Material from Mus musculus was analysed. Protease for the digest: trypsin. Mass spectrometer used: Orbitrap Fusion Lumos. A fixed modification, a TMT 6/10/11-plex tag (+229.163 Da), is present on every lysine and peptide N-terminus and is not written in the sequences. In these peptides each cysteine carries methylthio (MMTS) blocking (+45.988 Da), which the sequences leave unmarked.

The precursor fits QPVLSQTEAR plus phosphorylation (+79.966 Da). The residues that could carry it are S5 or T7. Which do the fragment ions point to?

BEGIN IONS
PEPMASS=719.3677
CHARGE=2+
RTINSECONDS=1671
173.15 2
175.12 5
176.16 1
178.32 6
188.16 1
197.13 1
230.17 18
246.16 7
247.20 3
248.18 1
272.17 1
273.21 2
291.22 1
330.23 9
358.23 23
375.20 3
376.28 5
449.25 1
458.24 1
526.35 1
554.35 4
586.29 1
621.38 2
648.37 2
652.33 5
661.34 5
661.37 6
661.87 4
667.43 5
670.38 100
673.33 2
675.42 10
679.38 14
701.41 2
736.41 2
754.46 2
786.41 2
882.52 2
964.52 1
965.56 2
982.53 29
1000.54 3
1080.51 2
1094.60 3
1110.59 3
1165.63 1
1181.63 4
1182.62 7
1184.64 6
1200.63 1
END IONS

Site = T7; peptide = QPVLSQT[+79.9663]EAR. Judged by b5 at 754.46 and b6 at 882.52, the fit is to T7 and not to S5.

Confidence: high, 99%
Peaks accounted for: y1 175.12 | y2 246.16 | y3 375.20 | y9 1080.51 | b1 358.23 | b3 554.35 | b4 667.43 | b5 754.46 | b6 882.52 | y4-H3PO4 458.24 | y5-H3PO4 586.29 | y6-H3PO4 673.33 | y7-H3PO4 786.41 | y9-H3PO4 982.53 | b7-H3PO4 965.56 | b8-H3PO4 1094.60 | b9-H3PO4 1165.63 | a1 330.23 | a3 526.35 | prec-H3PO4^2 670.38 | PV internal 197.13 | cleaved tag 230.17